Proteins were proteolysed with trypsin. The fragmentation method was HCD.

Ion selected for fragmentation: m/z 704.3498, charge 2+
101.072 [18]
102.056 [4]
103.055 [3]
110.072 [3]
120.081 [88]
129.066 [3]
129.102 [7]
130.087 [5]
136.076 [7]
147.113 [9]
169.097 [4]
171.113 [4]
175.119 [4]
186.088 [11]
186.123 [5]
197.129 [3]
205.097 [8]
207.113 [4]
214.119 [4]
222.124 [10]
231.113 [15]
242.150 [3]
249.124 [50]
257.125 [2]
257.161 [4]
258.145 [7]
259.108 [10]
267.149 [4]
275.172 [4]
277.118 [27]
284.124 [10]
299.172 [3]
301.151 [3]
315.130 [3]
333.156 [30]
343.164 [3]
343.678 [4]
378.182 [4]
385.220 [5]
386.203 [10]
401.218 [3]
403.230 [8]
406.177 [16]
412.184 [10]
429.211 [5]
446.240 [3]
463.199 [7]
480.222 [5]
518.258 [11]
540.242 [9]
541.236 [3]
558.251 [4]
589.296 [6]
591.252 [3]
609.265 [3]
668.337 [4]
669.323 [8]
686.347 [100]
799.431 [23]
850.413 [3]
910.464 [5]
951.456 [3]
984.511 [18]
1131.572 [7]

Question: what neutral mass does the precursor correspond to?
1406.685 Da = 2 × (m/z − 1.00728).

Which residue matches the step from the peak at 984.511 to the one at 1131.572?
A residue mass of 147.068, that of phenylalanine (F), matches the observed gap of 147.061.

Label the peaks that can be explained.
147.113: y1+ +K
275.172: y2+ +Q
403.230: y3+ +Q
518.258: y4+ +D
589.296: y5+ +A
686.347: y6+ +P
343.678: y6++
799.431: y7+ +L
984.511: y9+ +GQ
1131.572: y10+ +F
277.118: b2+ +EF
609.265: b5+ +FGQ
129.102: y1-H2O+
130.087: y1-NH3+
257.161: y2-H2O+
258.145: y2-NH3+
385.220: y3-H2O+
386.203: y3-NH3+
668.337: y6-H2O+
669.323: y6-NH3+
910.464: y8-NH3+
259.108: b2-H2O+
406.177: b3-H2O+
463.199: b4-H2O+
591.252: b5-H2O+
102.056: a1+
249.124: a2+
169.097: internal PA
186.088: internal GQ
205.097: internal FG
242.150: internal QL
257.125: internal QQ
284.124: internal PAD
299.172: internal GQL
315.130: internal ADQ
333.156: internal FGQ
412.184: internal PADQ
446.240: internal FGQL
480.222: internal FFGQ
540.242: internal PADQQ
101.072: imm(Q)
120.081: imm(F)

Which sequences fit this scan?
* EFFGQLPADQQK, 99%